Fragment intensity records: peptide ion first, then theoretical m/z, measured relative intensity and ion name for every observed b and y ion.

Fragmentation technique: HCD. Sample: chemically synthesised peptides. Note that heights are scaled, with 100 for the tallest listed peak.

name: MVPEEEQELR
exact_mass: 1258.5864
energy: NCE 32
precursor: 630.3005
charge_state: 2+
mass: [175.119, 231.116, 288.203, 417.246, 466.720, 515.246, 545.304, 564.780, 674.347, 803.389, 932.432, 1029.485, 1128.553]
y: [5, 8, 9, 3, 1, 100, 7, 1, 9, 30, 19, 44, 1]
label: ["y1", "b2", "y2", "y3", "y7^2+", "y8^2+", "y4", "y9^2+", "y5", "y6", "y7", "y8", "y9"]

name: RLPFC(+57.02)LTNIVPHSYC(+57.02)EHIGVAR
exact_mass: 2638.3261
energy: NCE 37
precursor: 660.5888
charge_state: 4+
mass: [175.119, 246.156, 270.192, 337.676, 394.218, 402.246, 443.544, 444.742, 471.235, 475.895, 514.314, 515.330, 558.305, 596.282, 652.389, 664.812, 674.344, 713.338, 787.428, 888.476, 941.462, 1002.519, 1104.526, 1115.603, 1191.557, 1328.616, 1425.669]
y: [45, 10, 19, 10, 10, 52, 8, 14, 12, 11, 42, 26, 11, 26, 16, 68, 56, 51, 26, 17, 23, 100, 38, 29, 87, 12, 21]
label: ["y1", "y2", "b2", "b5^2+", "b6^2+", "y4", "y11^3+", "b7^2+", "y8^2+", "y12^3+", "b4", "y5", "b9^2+", "y10^2+", "y6", "y11^2+", "b5", "y12^2+", "b6", "b7", "y8", "b8", "y9", "b9", "y10", "y11", "y12"]

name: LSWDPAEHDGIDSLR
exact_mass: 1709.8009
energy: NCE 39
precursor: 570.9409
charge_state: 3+
mass: [175.119, 201.123, 288.203, 375.235, 456.730, 490.262, 502.230, 521.252, 556.770, 603.346, 605.297, 660.367, 662.810, 755.850, 775.394, 799.362, 799.366, 912.453, 1041.496, 1112.533, 1209.586, 1324.613]
y: [35, 25, 5, 74, 51, 22, 1, 13, 24, 7, 100, 93, 8, 1, 65, 1, 1, 50, 20, 16, 23, 3]
label: ["y1", "b2", "y2", "y3", "y8^2+", "y4", "b4", "y9^2+", "y10^2+", "y5", "y11^2+", "y6", "y12^2+", "y13^2+", "y7", "b7", "y14^2+", "y8", "y9", "y10", "y11", "y12"]

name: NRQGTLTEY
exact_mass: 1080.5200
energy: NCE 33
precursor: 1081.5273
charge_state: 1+
mass: [271.151, 399.210, 456.231, 557.279, 811.383, 900.453]
y: [49, 25, 9, 14, 12, 100]
label: ["b2", "b3", "b4", "b5", "y7", "b8"]

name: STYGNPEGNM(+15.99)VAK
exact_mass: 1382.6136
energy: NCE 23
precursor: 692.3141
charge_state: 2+
mass: [147.113, 189.087, 218.150, 317.218, 352.150, 409.172, 431.210, 464.254, 523.215, 578.297, 598.274, 620.267, 635.318, 648.798, 749.310, 764.361, 861.413, 975.456, 1032.478, 1166.478, 1195.541, 1237.515]
y: [5, 5, 6, 2, 4, 7, 11, 1, 26, 2, 37, 2, 10, 3, 2, 3, 100, 9, 19, 2, 5, 2]
label: ["y1", "b2", "y2", "y3", "b3", "b4", "y8^2+", "y4", "b5", "y5", "y11^2+", "b6", "y6", "y12^2+", "b7", "y7", "y8", "y9", "y10", "b11", "y11", "b12"]

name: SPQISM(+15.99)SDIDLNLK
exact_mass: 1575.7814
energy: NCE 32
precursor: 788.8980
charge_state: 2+
mass: [147.113, 185.092, 260.197, 313.151, 374.240, 426.235, 487.324, 513.267, 602.351, 715.435, 745.382, 830.462, 917.494, 975.445, 1064.529, 1090.472, 1151.561, 1264.645, 1392.704]
y: [50, 24, 40, 56, 59, 38, 67, 13, 39, 23, 32, 18, 46, 4, 21, 23, 100, 48, 6]
label: ["y1", "b2", "y2", "b3", "y3", "b4", "y4", "b5", "y5", "y6", "y13^2+", "y7", "y8", "b9", "y9", "b10", "y10", "y11", "y12"]

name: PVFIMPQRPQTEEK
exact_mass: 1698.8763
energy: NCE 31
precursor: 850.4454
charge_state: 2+
mass: [147.113, 197.128, 276.155, 344.197, 405.198, 457.281, 506.246, 556.788, 588.321, 622.309, 678.851, 685.374, 712.871, 731.357, 752.385, 777.393, 801.919, 813.433, 887.458, 969.534, 1112.569, 1194.645, 1243.610, 1295.693, 1356.694, 1424.735, 1503.762, 1553.778, 1602.831]
y: [4, 35, 6, 63, 2, 33, 2, 8, 12, 6, 4, 1, 1, 8, 28, 2, 6, 1, 4, 6, 100, 2, 44, 2, 17, 6, 22, 3, 1]
label: ["y1", "b2", "y2", "b3", "y3", "b4", "y4", "y9^2+", "b5", "y10^2+", "y11^2+", "b6", "b12^2+", "y6", "y12^2+", "b13^2+", "y13^2+", "b7", "y7", "b8", "y9", "b10", "y10", "b11", "y11", "b12", "y12", "b13", "y13"]

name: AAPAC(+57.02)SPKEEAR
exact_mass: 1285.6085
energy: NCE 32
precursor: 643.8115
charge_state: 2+
mass: [143.081, 175.119, 240.134, 246.156, 311.171, 365.198, 375.199, 408.714, 471.202, 488.729, 504.241, 524.248, 558.234, 572.774, 608.293, 632.336, 729.389, 816.421, 976.452, 1041.467, 1047.489, 1144.542]
y: [2, 1, 3, 7, 1, 1, 2, 1, 1, 6, 1, 5, 1, 100, 7, 1, 11, 9, 11, 1, 6, 7]
label: ["b2", "y1", "b3", "y2", "b4", "y6^2+", "y3", "y7^2+", "b5", "y8^2+", "y4", "y9^2+", "b6", "y10^2+", "y11^2+", "y5", "y6", "y7", "y8", "b10", "y9", "y10"]

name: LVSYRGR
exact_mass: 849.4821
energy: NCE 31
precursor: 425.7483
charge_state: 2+
mass: [175.119, 213.160, 232.140, 276.156, 319.672, 369.206, 638.337, 737.405]
y: [68, 49, 26, 12, 60, 78, 100, 29]
label: ["y1", "b2", "y2", "y4^2+", "y5^2+", "y6^2+", "y5", "y6"]

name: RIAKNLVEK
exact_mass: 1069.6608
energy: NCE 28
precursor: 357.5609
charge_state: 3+
mass: [147.113, 270.192, 276.155, 292.187, 341.230, 348.729, 375.224, 462.785, 469.325, 488.308, 602.351]
y: [100, 67, 45, 35, 61, 20, 46, 22, 81, 41, 30]
label: ["y1", "b2", "y2", "b5^2+", "b3", "b6^2+", "y3", "b8^2+", "b4", "y4", "y5"]

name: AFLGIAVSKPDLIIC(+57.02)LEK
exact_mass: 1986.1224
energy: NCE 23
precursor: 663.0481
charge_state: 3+
mass: [147.113, 219.113, 332.197, 389.218, 502.302, 549.270, 550.805, 573.340, 614.852, 658.368, 662.354, 707.902, 743.421, 799.952, 799.963, 828.474, 885.016, 1100.602]
y: [3, 21, 7, 7, 5, 2, 3, 3, 3, 18, 100, 9, 29, 6, 6, 27, 19, 3]
label: ["y1", "b2", "b3", "b4", "b5", "y4", "y9^2+", "b6", "y10^2+", "y11^2+", "y5", "y12^2+", "y13^2+", "b15^2+", "y14^2+", "y15^2+", "y16^2+", "y9"]

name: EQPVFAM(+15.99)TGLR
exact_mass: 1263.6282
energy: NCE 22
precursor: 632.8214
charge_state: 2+
mass: [175.119, 258.108, 345.224, 355.161, 406.210, 446.272, 454.230, 504.271, 568.300, 593.308, 601.298, 664.345, 811.413, 910.482, 1007.534]
y: [1, 22, 1, 1, 1, 2, 2, 100, 1, 4, 1, 15, 22, 3, 49]
label: ["y1", "b2", "y3", "b3", "y7^2+", "y4", "b4", "y9^2+", "y10^2+", "y5", "b5", "y6", "y7", "y8", "y9"]

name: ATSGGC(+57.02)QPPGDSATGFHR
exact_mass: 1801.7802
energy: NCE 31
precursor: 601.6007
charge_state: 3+
mass: [173.092, 175.119, 258.638, 309.161, 312.178, 374.167, 388.196, 445.709, 459.246, 516.268, 522.747, 534.198, 571.273, 617.315, 662.256, 688.353, 743.828, 759.309, 772.339, 775.385, 815.855, 890.411, 947.433, 1044.486, 1141.538]
y: [10, 5, 1, 4, 4, 1, 2, 1, 3, 11, 15, 1, 100, 16, 6, 6, 2, 1, 5, 11, 12, 4, 8, 18, 24]
label: ["b2", "y1", "y4^2+", "y5^2+", "y2", "b5", "y7^2+", "y8^2+", "y3", "y4", "y10^2+", "b6", "y11^2+", "y5", "b7", "y6", "y14^2+", "b8", "y15^2+", "y7", "y16^2+", "y8", "y9", "y10", "y11"]